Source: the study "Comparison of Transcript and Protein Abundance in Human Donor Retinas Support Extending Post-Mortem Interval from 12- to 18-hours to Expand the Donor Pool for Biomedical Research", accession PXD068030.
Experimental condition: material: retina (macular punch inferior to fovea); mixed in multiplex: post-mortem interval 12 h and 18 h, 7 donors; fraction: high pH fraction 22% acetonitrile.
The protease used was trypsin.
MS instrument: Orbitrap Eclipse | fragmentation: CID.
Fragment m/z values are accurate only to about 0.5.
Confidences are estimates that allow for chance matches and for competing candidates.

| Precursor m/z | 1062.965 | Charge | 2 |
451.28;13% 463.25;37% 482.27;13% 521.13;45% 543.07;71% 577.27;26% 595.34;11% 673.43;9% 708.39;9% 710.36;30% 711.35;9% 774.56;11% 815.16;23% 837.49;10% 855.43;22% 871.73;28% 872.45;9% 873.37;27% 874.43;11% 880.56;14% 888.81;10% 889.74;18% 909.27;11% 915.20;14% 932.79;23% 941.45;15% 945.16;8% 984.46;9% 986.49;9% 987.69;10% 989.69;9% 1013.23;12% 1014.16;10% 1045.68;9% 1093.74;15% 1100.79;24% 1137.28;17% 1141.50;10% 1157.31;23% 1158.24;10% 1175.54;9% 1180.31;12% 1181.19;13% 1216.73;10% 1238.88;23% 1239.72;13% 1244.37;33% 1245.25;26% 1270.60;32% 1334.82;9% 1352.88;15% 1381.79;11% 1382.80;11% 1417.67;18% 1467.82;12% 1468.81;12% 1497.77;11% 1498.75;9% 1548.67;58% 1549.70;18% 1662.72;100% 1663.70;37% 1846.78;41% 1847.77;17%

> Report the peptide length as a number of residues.
Residue count: 15.

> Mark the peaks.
{"463.25": "y4", "577.27": "y5", "708.39": "y6", "855.43": "y7", "941.45": "b5", "984.46": "y8", "1141.50": "b7", "1270.60": "b8", "1417.67": "b9", "1548.67": "b10", "1549.70": "b10 M+1", "1662.72": "b11", "1663.70": "b11 M+1", "1846.78": "b13", "1847.77": "b13 M+1"}

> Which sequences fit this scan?
(tmtpro)-EC(cam)TMDLSEFMNPSPY (very strong, 99%)

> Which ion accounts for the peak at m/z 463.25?
m/z 463.25 = y4; the last 4 residues (PSPY), charge 1+.